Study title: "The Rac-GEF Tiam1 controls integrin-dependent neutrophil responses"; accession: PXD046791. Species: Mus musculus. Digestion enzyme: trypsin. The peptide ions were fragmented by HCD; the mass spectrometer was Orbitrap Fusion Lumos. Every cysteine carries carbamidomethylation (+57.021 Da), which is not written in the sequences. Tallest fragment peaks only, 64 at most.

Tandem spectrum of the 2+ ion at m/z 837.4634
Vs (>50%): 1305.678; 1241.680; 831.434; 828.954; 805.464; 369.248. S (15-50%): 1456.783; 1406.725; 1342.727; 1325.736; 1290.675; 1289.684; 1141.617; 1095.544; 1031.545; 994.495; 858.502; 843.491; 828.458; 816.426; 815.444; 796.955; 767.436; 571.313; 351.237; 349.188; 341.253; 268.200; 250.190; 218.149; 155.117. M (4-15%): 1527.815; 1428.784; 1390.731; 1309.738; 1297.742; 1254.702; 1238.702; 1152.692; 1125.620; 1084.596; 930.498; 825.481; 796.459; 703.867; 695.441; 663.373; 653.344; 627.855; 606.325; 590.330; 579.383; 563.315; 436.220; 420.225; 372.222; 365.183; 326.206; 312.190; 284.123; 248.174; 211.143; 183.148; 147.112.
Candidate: [+26.0157]-KLTPITYP[+15.9949]QGLAMAK 75%; [+26.0157]-KLTPITYPQGLAM[+15.9949]AK 10%
These differ only in where the modification sits.
Observed mass: 1672.912 Da
Ions assigned, taking the likeliest candidate: y12+ = 1305.678 | y8+ = 831.434 | b3+ = 369.248 | precursor-NH3++ = 828.954 | b1+ = 155.117 | y13+ = 1406.725 | y10+ = 1095.544 | b10+ = 1141.617 | y2+ = 218.149 | precursor-H2O++ = 828.458 | b2+ = 268.200 | b12+ = 1325.736 | b10++ = 571.313 | y9+ = 994.495 | b13+ = 1456.783 | b7+ = 843.491 | a3+ = 341.253 | b3-H2O+ = 351.237 | y3+ = 349.188 | b2-H2O+ = 250.190 | y4+ = 420.225 | y1+ = 147.112 | b11++ = 627.855 | b9+ = 1084.596 | b14+ = 1527.815 | b7-H2O+ = 825.481 | y6+ = 590.330 | b11+ = 1254.702 | b12++ = 663.373 | int(PI) = 211.143 | int(LTP) = 312.190 | y12++ = 653.344 | a13+ = 1428.784 | y13++ = 703.867 | b5+ = 579.383 | a12+ = 1297.742 | int(PI-CO) = 183.148